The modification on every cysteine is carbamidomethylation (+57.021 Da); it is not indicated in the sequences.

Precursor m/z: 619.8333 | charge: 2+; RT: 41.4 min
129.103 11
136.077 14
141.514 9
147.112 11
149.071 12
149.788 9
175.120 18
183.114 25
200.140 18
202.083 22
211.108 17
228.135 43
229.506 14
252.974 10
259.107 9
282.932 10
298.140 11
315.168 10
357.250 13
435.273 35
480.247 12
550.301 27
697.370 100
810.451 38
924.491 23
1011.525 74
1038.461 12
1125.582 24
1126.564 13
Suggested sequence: LNSNIFDIFR (0.99)
Elemental formula: C57H87N15O16 | Calculated monoisotopic mass: 1237.6455 Da | Error: +5.3 ppm | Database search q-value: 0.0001 | Neutral mass: 1237.652 Da | Residues whose order the peaks leave open: I8-F9
Annotation:
* 175.120 = y1
* 200.140 = a2
* 202.083 = internal NS
* 211.108 = b2-NH3
* 228.135 = b2
* 298.140 = b3-NH3
* 315.168 = b3
* 435.273 = y3
* 550.301 = y4
* 697.370 = y5
* 810.451 = y6
* 924.491 = y7
* 1011.525 = y8
* 1125.582 = y9

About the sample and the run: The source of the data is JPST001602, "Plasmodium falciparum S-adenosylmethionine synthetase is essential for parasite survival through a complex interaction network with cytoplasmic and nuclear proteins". Conditions of this sample: organism: Plasmodium falciparum; strain: NF54; extract: streptavidin pull-down of biotinylated proteins; method: nanoLC-MS/MS Orbitrap Exploris 480 DDA positive mode. The protein sample was treated with trypsin for digestion. Acquired with HCD fragmentation.